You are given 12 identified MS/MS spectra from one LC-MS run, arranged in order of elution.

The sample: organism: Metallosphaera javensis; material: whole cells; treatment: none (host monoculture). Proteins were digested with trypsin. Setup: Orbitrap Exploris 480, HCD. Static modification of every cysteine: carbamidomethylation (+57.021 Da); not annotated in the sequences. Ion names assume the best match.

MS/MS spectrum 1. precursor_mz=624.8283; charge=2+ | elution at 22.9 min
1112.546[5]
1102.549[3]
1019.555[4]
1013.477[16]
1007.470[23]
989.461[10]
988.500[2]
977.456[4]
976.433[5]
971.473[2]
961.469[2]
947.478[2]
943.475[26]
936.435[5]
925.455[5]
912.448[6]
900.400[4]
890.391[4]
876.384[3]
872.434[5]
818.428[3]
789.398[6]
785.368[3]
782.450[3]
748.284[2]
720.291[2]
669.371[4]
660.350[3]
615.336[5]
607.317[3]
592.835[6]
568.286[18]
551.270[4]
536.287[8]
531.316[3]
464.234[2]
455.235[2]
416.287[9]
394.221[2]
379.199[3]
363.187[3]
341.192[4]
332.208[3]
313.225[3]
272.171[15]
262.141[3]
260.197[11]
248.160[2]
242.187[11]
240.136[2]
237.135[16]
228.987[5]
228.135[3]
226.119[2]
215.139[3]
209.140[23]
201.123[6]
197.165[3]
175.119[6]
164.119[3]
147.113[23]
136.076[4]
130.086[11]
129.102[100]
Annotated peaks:
147.113,y1
260.197,y2
416.287,y4
531.316,y5
660.350,y6
789.398,y7
936.435,y8
1007.470,y9
568.286,y10++
242.187,b2
313.225,b3
890.391,b8
989.461,b9
1102.549,b10
129.102,y1-H2O
130.086,y1-NH3
872.434,y8-CH4SO
943.475,y9-CH4SO
961.469,a9
Proposed sequence: LKAM[Oxidation]EEDGVLK (very high, 99%)
Modifications: oxidation on M4; Chemical formula: C53H93N13O19S; Theoretical neutral mass: 1247.6431 Da; Precursor mass error: -0.9 ppm; Backbone bonds with an ion: 10 of 10; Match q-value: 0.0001
Likely also present: HVIDAYSTTDK (2+), giving b2 237.135, y2 262.141, y3 363.187, y4 464.234, b5 536.287, y5 551.270, y7 785.368, y8 900.400, y9 1013.477, y10 1112.546

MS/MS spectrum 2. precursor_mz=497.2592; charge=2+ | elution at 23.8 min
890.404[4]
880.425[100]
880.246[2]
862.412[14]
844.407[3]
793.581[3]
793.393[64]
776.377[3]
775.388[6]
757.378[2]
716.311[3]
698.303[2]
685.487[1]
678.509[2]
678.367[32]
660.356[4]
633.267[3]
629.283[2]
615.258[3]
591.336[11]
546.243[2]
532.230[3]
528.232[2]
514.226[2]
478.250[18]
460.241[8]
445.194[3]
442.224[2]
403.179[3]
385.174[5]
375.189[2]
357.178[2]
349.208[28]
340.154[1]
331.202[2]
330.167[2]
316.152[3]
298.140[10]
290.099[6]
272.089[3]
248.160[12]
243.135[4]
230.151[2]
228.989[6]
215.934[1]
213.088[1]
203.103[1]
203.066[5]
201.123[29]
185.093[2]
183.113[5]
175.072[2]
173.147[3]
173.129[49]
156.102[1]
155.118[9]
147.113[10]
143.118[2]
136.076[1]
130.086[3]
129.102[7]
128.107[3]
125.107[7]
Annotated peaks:
147.113,y1
248.160,y2
349.208,y3
478.250,y4
591.336,y5
678.367,y6
793.393,y7
880.425,y8
201.123,b2
316.152,b3
403.179,b4
129.102,y1-H2O
130.086,y1-NH3
230.151,y2-H2O
460.241,y4-H2O
660.356,y6-H2O
775.388,y7-H2O
862.412,y8-H2O
183.113,b2-H2O
298.140,b3-H2O
385.174,b4-H2O
173.129,a2
375.189,a4
175.072,internal-SD-CO
185.093,internal-TT-H2O
203.066,internal-SD
203.103,internal-TT
243.135,internal-LE
272.089,internal-SDS-H2O
290.099,internal-SDS
330.167,internal-SLE
445.194,internal-DSLE
Proposed sequence: LSDSLETTK (very high, 99%)
Modifications: none; Chemical formula: C41H72N10O18; Theoretical neutral mass: 992.5026 Da; Precursor mass error: +1.2 ppm; Backbone bonds with an ion: 8 of 8; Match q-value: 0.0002

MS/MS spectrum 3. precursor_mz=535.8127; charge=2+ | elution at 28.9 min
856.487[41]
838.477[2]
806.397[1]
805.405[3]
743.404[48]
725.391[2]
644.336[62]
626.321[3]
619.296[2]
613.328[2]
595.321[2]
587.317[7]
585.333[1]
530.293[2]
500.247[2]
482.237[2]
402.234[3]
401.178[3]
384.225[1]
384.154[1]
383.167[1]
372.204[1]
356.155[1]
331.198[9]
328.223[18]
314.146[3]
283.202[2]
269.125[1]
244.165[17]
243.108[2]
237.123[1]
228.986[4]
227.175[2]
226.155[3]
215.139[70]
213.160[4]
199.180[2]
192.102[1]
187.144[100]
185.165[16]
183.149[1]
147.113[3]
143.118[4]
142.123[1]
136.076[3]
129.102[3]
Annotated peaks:
147.113,y1
244.165,y2
331.198,y3
402.234,y4
530.293,y5
587.317,y6
644.336,y7
743.404,y8
372.204,y8++
856.487,y9
215.139,b2
328.223,b3
129.102,y1-H2O
226.155,y2-H2O
384.225,y4-H2O
626.321,y7-H2O
725.391,y8-H2O
838.477,y9-H2O
187.144,a2
185.165,internal-LV-CO
199.180,internal-LL-CO
213.160,internal-LV
227.175,internal-LL
243.108,internal-GGQ
314.146,internal-GGQA
Proposed sequence: TLLVGGQASPK (very high, 99%)
Modifications: none; Chemical formula: C47H83N13O15; Theoretical neutral mass: 1069.6132 Da; Precursor mass error: -2.2 ppm; Backbone bonds with an ion: 9 of 10; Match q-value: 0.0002

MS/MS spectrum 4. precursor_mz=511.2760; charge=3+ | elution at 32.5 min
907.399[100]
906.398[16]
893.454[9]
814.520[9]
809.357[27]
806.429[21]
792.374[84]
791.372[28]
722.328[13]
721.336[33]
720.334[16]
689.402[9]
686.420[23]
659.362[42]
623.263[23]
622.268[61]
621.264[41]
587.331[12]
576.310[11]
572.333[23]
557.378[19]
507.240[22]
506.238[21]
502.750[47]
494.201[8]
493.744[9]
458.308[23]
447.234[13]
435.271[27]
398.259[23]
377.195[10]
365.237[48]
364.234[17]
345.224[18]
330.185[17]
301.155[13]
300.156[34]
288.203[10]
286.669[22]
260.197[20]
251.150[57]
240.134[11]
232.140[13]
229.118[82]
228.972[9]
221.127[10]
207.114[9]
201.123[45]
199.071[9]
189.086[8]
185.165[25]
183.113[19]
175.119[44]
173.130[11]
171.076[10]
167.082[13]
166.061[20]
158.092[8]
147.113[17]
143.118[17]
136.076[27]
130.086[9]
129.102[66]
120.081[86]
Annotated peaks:
175.119,y1
232.140,y2
345.224,y3
458.308,y4
557.378,y5
686.420,y6
814.520,y7
587.331,y10++
158.092,y1-NH3
Proposed sequence: QMVTEEKEVIIGR (high, 90%)
Modifications: none; Chemical formula: C65H114N18O22S; Theoretical neutral mass: 1530.8076 Da; Precursor mass error: -0.9 ppm; Backbone bonds with an ion: 8 of 12; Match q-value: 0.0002

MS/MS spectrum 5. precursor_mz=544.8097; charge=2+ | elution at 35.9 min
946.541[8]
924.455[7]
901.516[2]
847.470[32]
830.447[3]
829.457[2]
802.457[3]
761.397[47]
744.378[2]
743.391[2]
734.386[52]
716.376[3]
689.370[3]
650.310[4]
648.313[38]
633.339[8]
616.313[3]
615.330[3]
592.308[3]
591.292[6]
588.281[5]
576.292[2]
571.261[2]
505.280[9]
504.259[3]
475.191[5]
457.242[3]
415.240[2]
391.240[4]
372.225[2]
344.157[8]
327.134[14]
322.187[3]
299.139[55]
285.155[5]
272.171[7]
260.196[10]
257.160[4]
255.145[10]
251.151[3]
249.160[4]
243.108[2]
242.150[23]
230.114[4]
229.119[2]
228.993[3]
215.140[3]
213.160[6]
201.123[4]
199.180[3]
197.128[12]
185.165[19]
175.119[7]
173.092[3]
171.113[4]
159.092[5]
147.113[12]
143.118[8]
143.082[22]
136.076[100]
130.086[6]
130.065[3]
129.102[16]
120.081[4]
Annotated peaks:
147.113,y1
260.196,y2
391.240,y3
505.280,y4
633.339,y5
734.386,y6
847.470,y7
946.541,y8
143.082,b2
242.150,b3
129.102,y1-H2O
130.086,y1-NH3
616.313,y5-NH3
716.376,y6-H2O
829.457,y7-H2O
830.447,y7-NH3
344.157,internal-TQN
457.242,internal-ITQN
Proposed sequence: AAVITQNMLK (very high, 99%)
Modifications: none; Chemical formula: C47H85N13O14S; Theoretical neutral mass: 1087.6060 Da; Precursor mass error: -1.0 ppm; Backbone bonds with an ion: 8 of 9; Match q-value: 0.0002

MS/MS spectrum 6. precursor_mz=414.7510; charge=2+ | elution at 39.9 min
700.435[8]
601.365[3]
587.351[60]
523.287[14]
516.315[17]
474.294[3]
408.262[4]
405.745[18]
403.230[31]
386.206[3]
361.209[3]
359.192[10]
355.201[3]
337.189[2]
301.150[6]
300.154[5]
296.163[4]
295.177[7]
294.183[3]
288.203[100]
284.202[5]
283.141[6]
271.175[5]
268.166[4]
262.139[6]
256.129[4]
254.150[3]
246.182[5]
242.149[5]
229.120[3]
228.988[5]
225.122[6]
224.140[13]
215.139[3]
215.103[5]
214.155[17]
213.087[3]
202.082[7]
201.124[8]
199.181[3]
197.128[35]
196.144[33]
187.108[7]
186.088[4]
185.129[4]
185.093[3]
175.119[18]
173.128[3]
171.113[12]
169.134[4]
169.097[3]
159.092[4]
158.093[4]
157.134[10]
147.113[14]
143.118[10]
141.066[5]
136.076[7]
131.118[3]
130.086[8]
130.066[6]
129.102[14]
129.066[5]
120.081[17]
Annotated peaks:
175.119,y1
288.203,y2
403.230,y3
516.315,y4
587.351,y5
700.435,y6
242.149,b2
158.093,y1-NH3
271.175,y2-NH3
386.206,y3-NH3
224.140,b2-H2O
225.122,b2-NH3
295.177,b3-H2O
296.163,b3-NH3
408.262,b4-H2O
523.287,b5-H2O
214.155,a2
405.745,p-H2O++
157.134,internal-LA-CO
185.129,internal-LA
201.124,internal-LD-CO
229.120,internal-LD
300.154,internal-ALD
Proposed sequence: QLALDLR (very high, 99%)
Modifications: none; Chemical formula: C36H65N11O11; Theoretical neutral mass: 827.4865 Da; Precursor mass error: +1.1 ppm; Backbone bonds with an ion: 6 of 6; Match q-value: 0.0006

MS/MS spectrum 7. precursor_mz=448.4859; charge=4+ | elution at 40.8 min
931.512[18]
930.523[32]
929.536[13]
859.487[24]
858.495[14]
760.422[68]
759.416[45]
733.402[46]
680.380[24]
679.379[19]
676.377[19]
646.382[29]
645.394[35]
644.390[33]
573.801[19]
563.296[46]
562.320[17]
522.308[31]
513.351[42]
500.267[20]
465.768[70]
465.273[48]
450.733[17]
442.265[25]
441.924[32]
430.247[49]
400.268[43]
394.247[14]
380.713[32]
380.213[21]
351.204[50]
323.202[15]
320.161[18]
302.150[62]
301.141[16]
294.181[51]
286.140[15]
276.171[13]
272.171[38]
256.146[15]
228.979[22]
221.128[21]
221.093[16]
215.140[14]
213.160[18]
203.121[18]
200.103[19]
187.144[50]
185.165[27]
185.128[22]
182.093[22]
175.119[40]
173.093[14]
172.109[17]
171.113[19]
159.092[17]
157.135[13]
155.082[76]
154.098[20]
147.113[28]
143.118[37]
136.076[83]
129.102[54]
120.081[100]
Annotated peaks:
175.119,y1
562.320,y4
450.733,y7++
500.267,y8++
573.801,y9++
215.140,b2
187.144,a2
120.081,Imm-F
159.092,Imm-W
Proposed sequence: TIFPWFVSNHHLHR (high, 90%)
Modifications: none; Chemical formula: C86H119N25O18; Theoretical neutral mass: 1789.9165 Da; Precursor mass error: -1.1 ppm; Backbone bonds with an ion: 6 of 13; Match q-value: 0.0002
Likely also present: QAVIAVDMIKPR (3+), giving b2 200.103, y2 272.171, y3 400.268, y4 513.351, y5 644.390, y6 759.416, y7 858.495

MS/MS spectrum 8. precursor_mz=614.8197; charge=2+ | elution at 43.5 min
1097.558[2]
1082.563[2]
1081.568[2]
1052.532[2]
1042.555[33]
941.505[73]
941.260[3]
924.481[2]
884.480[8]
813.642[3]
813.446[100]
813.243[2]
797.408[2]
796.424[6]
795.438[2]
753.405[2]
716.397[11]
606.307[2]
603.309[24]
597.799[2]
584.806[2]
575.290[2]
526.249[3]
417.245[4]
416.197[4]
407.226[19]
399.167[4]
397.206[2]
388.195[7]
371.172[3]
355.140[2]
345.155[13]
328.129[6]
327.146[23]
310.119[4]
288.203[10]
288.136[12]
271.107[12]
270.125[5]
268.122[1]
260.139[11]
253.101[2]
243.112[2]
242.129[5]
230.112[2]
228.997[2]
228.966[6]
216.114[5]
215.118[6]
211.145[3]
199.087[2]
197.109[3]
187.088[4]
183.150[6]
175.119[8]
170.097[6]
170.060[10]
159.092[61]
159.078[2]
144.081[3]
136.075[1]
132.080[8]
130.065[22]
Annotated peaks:
175.119,y1
288.203,y2
417.245,y3
603.309,y5
716.397,y6
813.446,y7
407.226,y7++
884.480,y8
941.505,y9
1042.555,y10
288.136,b2
345.155,b3
416.197,b4
795.438,y7-H2O
796.424,y7-NH3
924.481,y9-NH3
270.125,b2-H2O
327.146,b3-H2O
260.139,a2
388.195,a4
606.307,p-NH3++
159.078,internal-TG
183.150,internal-PL-CO
211.145,internal-PL
230.112,internal-TGA
397.206,internal-PLGE
526.249,internal-PLGEE
159.092,Imm-W
Proposed sequence: WTGAPLGEEIR (very high, 99%)
Modifications: none; Chemical formula: C55H85N15O17; Theoretical neutral mass: 1227.6248 Da; Precursor mass error: +0.0 ppm; Backbone bonds with an ion: 9 of 10; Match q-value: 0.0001

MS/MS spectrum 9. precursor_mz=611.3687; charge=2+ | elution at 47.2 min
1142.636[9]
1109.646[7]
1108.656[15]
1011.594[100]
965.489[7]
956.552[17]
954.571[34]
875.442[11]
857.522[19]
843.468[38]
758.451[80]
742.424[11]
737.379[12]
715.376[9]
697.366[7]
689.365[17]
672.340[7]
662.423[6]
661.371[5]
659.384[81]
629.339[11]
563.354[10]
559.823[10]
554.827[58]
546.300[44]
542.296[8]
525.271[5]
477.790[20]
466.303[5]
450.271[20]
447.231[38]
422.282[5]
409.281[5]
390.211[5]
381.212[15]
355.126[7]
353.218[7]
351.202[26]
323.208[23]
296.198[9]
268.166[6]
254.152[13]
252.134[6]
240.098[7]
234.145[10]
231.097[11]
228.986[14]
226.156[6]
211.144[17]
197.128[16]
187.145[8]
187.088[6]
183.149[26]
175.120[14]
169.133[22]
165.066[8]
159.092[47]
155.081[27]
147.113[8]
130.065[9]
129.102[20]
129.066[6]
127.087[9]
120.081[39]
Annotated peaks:
175.120,y1
390.211,y3
447.231,y4
546.300,y5
659.384,y6
758.451,y7
857.522,y8
954.571,y9
477.790,y9++
1011.594,y10
1108.656,y11
554.827,y11++
211.144,b2
268.166,b3
563.354,b6
183.149,a2
127.087,internal-PG-CO
155.081,internal-PG
169.133,internal-PV-CO
197.128,internal-PV
252.134,internal-PGP
254.152,internal-GPV
296.198,internal-PVV
351.202,internal-PGPV
353.218,internal-GPVV
409.281,internal-PVVL
450.271,internal-PGPVV
Proposed sequence: LPGPVVLVGSQR (very high, 99%)
Modifications: none; Chemical formula: C55H96N16O15; Theoretical neutral mass: 1220.7241 Da; Precursor mass error: -1.0 ppm; Backbone bonds with an ion: 10 of 11; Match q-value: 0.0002
Likely also present: KEGNLFWITLNRPDK (3+), giving y1 147.113, b5 542.296, y5 629.339, b6 689.365, y6 742.424, y7 843.468, b7 875.442, y8 956.552, y9 1142.636

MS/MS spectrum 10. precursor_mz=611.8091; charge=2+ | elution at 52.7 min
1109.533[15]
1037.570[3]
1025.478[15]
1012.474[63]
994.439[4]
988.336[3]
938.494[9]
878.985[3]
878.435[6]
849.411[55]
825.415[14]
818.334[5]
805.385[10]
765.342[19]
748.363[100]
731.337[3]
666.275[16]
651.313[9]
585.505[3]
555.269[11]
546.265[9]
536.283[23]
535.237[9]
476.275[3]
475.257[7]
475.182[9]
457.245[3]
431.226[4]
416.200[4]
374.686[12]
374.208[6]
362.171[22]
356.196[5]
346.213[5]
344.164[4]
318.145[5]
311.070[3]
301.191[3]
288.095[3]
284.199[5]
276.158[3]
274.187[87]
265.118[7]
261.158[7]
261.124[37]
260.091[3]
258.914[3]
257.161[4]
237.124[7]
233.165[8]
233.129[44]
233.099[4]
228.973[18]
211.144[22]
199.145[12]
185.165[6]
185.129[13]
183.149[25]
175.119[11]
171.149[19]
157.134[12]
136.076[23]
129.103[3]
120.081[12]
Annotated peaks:
175.119,y1
274.187,y2
536.283,y4
651.313,y5
748.363,y6
374.686,y6++
849.411,y7
1012.474,y8
1109.533,y9
555.269,y9++
211.144,b2
374.208,b3
475.257,b4
257.161,y2-NH3
731.337,y6-NH3
416.200,y7-H2O++
546.265,y9-H2O++
356.196,b3-H2O
457.245,b4-H2O
183.149,a2
346.213,a3
233.129,internal-PY-CO
237.124,internal-YT-CO
261.124,internal-PY
265.118,internal-YT
344.164,internal-PYT-H2O
362.171,internal-PYT
475.182,internal-PDFD
120.081,Imm-F
136.076,Imm-Y
Proposed sequence: LPYTPDFDVR (very high, 99%)
Modifications: none; Chemical formula: C57H83N13O17; Theoretical neutral mass: 1221.6030 Da; Precursor mass error: +0.5 ppm; Backbone bonds with an ion: 8 of 9; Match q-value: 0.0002
Likely also present: VVFLVMSGDEK (2+), giving b2 199.145, y2 276.158, y5 535.237, y6 666.275, y7 765.342, y8 878.435

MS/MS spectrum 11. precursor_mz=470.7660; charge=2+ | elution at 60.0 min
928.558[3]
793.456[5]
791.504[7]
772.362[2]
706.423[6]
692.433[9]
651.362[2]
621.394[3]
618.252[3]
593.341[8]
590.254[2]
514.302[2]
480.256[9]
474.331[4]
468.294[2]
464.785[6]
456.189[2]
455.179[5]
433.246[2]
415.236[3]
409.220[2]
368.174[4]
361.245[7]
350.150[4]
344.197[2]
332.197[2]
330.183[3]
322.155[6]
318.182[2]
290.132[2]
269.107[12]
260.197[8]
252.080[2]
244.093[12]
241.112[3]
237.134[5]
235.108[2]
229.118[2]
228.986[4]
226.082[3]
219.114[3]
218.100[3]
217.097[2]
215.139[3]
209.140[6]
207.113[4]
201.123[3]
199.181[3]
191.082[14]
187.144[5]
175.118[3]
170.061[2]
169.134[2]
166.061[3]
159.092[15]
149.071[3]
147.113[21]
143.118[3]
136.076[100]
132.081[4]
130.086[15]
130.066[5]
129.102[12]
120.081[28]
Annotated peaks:
175.118,y1
409.220,y3
480.256,y4
593.341,y5
706.423,y6
793.456,y7
235.108,b2
217.097,b2-H2O
330.183,b3-H2O
514.302,b5-H2O
207.113,a2
120.081,Imm-F
Proposed sequence: FSLLAFSR (very high, 99%)
Modifications: none; Chemical formula: C45H69N11O11; Theoretical neutral mass: 939.5178 Da; Precursor mass error: -0.4 ppm; Backbone bonds with an ion: 6 of 7; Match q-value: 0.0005

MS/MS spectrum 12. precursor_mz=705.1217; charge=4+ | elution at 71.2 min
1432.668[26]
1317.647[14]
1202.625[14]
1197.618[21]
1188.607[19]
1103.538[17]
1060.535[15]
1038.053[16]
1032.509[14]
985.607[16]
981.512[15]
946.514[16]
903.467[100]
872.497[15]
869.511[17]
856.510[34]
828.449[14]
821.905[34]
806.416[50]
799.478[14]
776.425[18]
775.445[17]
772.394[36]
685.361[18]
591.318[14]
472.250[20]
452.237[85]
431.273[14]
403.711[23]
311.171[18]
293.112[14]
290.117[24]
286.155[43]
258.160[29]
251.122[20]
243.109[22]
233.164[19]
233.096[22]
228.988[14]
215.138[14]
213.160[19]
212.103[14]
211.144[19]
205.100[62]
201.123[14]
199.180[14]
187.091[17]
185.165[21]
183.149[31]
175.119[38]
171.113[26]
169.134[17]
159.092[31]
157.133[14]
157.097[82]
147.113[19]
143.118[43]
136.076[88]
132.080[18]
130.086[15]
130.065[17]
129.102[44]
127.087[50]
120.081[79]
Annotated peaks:
175.119,y1
431.273,y3
806.416,y6
403.711,y6++
903.467,y7
452.237,y7++
1032.509,y8
1103.538,y9
1202.625,y10
1317.647,y11
233.096,b2
290.117,b3
205.100,a2
136.076,Imm-Y
Proposed sequence: TMGLNQVIVAITKMDVAEPPYDQKR (high, 90%)
Modifications: none; Chemical formula: C123H205N33O38S2; Theoretical neutral mass: 2816.4565 Da; Precursor mass error: +0.4 ppm; Backbone bonds with an ion: 10 of 24; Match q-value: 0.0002